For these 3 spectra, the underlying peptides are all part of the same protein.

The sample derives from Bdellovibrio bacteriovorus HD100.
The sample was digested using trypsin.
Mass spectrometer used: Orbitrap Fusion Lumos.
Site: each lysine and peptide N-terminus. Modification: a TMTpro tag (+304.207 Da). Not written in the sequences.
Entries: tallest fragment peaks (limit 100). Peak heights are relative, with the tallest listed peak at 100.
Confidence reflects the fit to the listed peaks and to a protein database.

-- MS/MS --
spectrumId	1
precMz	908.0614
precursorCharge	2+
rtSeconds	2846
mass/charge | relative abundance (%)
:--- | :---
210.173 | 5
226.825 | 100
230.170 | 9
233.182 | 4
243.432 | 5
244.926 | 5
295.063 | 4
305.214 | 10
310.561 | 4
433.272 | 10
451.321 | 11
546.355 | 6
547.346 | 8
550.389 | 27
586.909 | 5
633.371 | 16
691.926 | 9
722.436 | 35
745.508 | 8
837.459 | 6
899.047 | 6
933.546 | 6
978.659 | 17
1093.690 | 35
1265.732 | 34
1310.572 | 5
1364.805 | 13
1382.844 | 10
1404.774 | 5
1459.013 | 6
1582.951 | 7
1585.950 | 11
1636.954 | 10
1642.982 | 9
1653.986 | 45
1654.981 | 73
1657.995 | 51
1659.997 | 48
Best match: QLKDGDVK
Match confidence: secure, 98%
Competing matches: none in contention
Peak annotations:
- cleaved tag, 305.214
- b1, 433.272
- y1, 451.321
- b2, 546.355
- b4^2+, 547.346
- y2, 550.389
- b6^2+, 633.371
- y7^2+, 691.926
- y4, 722.436
- y5, 837.459
- p-H2O^2+, 899.047
- b3, 978.659
- b4, 1093.690
- b6, 1265.732
- b7, 1364.805
- y7, 1382.844

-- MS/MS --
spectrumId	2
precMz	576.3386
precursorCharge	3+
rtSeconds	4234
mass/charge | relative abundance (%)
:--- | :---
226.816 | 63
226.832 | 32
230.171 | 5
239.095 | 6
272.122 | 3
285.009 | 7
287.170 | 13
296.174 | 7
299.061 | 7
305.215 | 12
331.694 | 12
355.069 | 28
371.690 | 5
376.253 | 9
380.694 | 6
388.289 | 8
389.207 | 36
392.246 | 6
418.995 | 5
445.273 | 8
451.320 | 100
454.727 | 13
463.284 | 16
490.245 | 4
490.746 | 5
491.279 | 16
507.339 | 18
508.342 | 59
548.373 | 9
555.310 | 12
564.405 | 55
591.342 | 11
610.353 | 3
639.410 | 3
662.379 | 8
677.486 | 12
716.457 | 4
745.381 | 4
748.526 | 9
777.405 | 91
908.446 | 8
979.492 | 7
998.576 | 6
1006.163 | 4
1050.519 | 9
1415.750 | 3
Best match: ASQADMAALIK
Match confidence: secure, 99%
Competing matches: none in contention
Peak annotations:
- cleaved tag, 305.215
- b1, 376.253
- b2-H2O, 445.273
- y1, 451.320
- b2, 463.284
- y2, 564.405
- b3, 591.342
- b4, 662.379
- y3, 677.486
- y4, 748.526
- b5, 777.405
- b6, 908.446
- b7, 979.492
- b8, 1050.519

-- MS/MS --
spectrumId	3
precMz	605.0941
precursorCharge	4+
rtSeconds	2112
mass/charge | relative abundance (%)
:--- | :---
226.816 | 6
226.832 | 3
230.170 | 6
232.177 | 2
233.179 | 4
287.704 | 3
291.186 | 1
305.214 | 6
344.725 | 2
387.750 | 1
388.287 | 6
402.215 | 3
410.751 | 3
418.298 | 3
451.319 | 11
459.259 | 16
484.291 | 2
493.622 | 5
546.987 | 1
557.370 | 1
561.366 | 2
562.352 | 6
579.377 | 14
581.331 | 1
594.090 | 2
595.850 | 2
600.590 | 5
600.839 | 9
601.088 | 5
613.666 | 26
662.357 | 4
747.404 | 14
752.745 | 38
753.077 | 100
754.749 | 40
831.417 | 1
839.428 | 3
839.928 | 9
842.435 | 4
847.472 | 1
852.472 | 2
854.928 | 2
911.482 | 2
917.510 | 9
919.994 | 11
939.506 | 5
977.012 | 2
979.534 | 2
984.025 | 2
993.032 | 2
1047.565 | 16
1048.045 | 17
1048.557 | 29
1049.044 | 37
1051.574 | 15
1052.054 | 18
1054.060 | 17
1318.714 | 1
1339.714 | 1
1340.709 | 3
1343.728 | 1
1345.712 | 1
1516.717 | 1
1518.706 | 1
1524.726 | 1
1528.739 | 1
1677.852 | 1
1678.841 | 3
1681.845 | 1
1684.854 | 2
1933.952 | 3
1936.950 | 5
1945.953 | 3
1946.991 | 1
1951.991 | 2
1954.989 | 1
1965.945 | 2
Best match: IRNNDKESTGDQK
Match confidence: secure, 99%
Competing matches: none in contention
Peak annotations:
- b2^2+, 287.704
- cleaved tag, 305.214
- b3^2+, 344.725
- b1, 418.298
- y1, 451.319
- b5^2+, 459.259
- b7^3+, 493.622
- b2-NH3, 557.370
- y2-H2O, 561.366
- y2-NH3, 562.352
- y2, 579.377
- p-H2O^4+, 600.590
- p-NH3^4+, 600.839
- p-NH3^4+ 13C, 601.088
- b11^3+, 613.666
- y5, 852.472
- b11-NH3^2+, 911.482
- b5, 917.510
- b11^2+, 919.994
- y6, 939.506
- b12^2+, 984.025

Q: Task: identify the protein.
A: Molybdopterin oxidoreductase, iron-sulfur binding subunit (hmoA, Q6MML9).

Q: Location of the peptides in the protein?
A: ASQADMAALIK (417-427), QLKDGDVK (950-957), IRNNDKESTGDQK (1010-1022).

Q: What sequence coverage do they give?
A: A total of 32 of 1033 residues (3%).